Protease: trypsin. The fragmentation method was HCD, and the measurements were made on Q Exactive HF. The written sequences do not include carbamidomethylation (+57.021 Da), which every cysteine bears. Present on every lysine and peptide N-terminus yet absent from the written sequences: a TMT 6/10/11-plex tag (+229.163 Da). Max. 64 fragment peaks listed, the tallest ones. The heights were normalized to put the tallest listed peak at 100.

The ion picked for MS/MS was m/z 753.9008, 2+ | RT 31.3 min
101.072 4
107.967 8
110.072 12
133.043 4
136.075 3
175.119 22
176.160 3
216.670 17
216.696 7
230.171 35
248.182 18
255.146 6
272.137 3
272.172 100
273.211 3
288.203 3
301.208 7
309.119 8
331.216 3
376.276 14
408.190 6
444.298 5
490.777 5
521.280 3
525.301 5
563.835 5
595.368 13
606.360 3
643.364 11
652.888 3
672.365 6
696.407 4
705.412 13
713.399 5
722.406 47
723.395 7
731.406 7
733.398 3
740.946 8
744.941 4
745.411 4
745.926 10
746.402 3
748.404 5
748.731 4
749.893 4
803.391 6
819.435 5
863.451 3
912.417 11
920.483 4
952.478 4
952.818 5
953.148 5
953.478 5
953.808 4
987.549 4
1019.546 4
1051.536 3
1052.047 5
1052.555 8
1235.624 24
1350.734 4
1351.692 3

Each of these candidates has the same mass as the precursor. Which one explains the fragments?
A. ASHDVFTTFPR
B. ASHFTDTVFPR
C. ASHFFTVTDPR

Result: C, ASHFFTVTDPR.

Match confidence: very high, 99%
Ion assignments: 110.072 = immonium H, 175.119 = y1, 230.171 = cleaved tag, 255.146 = y2-NH3, 272.172 = y2, 273.211 = a1, 301.208 = b1, 525.301 = b3, 672.365 = b4, 819.435 = b5, 920.483 = b6, 1019.546 = b7, 1235.624 = b9